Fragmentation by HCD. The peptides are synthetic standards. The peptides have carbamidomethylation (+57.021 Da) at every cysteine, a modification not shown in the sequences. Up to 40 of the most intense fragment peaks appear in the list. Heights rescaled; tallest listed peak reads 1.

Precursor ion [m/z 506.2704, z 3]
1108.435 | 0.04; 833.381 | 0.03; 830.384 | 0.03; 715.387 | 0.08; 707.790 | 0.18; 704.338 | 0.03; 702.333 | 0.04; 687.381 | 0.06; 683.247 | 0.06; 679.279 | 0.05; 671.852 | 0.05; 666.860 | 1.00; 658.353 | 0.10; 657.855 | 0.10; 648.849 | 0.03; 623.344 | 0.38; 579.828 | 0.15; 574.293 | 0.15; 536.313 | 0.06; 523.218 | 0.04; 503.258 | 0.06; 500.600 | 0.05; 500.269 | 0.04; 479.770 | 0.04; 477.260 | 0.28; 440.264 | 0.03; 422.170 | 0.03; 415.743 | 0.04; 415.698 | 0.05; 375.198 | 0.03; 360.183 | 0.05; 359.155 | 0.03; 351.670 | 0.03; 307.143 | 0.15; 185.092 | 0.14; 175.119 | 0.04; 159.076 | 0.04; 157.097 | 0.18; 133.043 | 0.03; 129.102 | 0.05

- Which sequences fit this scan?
  #1 SPSSSLQPRHPAPR (prob. 99%)

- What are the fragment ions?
  y12++ at 666.860 | y11++ at 623.344 | y13+++ at 477.260 | a2+ at 157.097 | y10++ at 579.828 | b2+ at 185.092 | y12-NH3++ at 658.353 | y12-H2O++ at 657.855 | y13++ at 715.387 | y9++ at 536.313 | parent-NH3+++ at 500.600 | b13++ at 671.852 | y7++ at 415.743 | parent-H2O+++ at 500.269 | y8++ at 479.770 | y1+ at 175.119 | b4+ at 359.155 | y4+ at 440.264